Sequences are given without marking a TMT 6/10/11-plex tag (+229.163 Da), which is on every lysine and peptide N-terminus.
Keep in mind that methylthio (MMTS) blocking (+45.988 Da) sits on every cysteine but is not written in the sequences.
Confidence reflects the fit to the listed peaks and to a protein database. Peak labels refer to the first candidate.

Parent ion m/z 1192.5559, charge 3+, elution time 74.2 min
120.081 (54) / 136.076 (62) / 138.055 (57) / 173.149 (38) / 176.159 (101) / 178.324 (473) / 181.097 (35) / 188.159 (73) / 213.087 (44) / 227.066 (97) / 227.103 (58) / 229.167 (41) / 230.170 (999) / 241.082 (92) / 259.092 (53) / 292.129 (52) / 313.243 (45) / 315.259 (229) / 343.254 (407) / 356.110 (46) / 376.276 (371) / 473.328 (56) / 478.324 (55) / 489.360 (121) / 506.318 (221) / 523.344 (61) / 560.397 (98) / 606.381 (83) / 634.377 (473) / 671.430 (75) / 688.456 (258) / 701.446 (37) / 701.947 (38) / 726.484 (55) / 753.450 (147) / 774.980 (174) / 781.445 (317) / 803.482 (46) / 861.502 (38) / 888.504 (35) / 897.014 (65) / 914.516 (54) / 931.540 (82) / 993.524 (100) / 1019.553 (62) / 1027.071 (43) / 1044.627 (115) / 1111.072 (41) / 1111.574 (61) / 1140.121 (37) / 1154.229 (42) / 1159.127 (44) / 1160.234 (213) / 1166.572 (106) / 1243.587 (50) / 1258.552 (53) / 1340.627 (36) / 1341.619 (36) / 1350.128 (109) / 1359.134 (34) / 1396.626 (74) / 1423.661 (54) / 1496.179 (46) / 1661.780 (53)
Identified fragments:
ion	m/z
y1	376.276
y2	489.360
y3	560.397
y4	688.456
y5	803.482
y6	931.540
y7	1044.627
y8++	701.446
y9++	774.980
y11++	897.014
b1	343.254
b2	506.318
b3	634.377
b4	781.445
b6	993.524
y4-NH3	671.430
y6-NH3	914.516
y11-NH3++	888.504
y15-H3PO4++	1111.072
a1	315.259
a2	478.324
a3	606.381
a4	753.450
PD internal	213.087
YQ internal	292.129
Imm-F	120.081
Imm-Y	136.076
whole tag	230.170
y8++ isotope	701.947
y15-H3PO4++ isotope	1111.574
Assignment: IYQFPDCDS(+79.97)DEDEDFKLQDQALK
How sure: 0.99
Mods: phosphorylation on S9
Molecular formula: C145[13C]12H239N31[15N]3O54PS2
Intensity explained: 66%
Protein's organism: Mus musculus

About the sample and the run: Sampled organism(s): Mus musculus. Proteins were proteolysed with trypsin. Instrument for these spectra: Orbitrap Fusion Lumos.